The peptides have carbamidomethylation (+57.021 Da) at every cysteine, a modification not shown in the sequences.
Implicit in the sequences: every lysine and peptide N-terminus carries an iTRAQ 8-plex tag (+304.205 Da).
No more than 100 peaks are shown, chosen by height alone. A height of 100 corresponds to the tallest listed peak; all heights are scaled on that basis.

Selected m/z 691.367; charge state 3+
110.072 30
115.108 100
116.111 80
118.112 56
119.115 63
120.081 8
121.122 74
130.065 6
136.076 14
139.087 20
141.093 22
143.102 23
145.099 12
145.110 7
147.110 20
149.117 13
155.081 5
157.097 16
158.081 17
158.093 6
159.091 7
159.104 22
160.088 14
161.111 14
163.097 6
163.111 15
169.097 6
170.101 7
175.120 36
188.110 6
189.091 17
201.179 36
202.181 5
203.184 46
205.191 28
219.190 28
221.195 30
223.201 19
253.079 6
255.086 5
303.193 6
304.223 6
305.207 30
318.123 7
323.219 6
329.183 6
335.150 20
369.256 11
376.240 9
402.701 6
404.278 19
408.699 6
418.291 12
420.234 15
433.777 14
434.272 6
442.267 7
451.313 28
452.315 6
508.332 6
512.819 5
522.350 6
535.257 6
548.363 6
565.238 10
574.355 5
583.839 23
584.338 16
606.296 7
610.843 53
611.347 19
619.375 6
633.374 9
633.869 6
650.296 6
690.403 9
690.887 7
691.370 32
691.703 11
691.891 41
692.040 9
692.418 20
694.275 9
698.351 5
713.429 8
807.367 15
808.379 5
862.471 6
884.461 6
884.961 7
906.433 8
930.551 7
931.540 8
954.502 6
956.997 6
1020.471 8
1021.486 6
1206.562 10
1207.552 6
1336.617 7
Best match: KEWNVLETECR
How sure: confident, 99%
Molecular formula: C76[13C]14H146N24[15N]2O27S
Calculated monoisotopic mass: 2071.0982 Da
Bond coverage: 9 of 10
Measured neutral mass: 2071.079 Da
Order not shown by the fragments: T8-E9
Annotated peaks: 115.108 (reporter ion); 116.111 (reporter ion); 118.112 (reporter ion); 119.115 (reporter ion); 121.122 (reporter ion); 158.093 (y1-NH3); 159.091 (imm. W); 175.120 (y1); 318.123 (y2-NH3); 335.150 (y2); 369.256 (b1++); 433.777 (b2++); 565.238 (y4); 583.839 (b4++); 584.338 (b4++ isotope); 633.374 (b5++); 691.370 (p+++); 691.703 (p+++ isotope); 692.040 (p+++ 2nd isotope); 694.275 (y5); 807.367 (y6); 906.433 (y7); 1020.471 (y8); 1206.562 (y9)

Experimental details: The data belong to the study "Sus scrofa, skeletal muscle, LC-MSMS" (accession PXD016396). Sample origin: Sus scrofa domesticus. The sample: run type: fraction series; strain: Duroc x Landrace x Large White crossbred; material: longissimus dorsi skeletal muscle; multiplexed diets: control (1.31% lysine), lysine deficiency (0.83% lysine), lysine rescue, pooled reference; fraction: 12. Digest: trypsin. For these measurements the instrument was Orbitrap Fusion and fragmentation was done by HCD.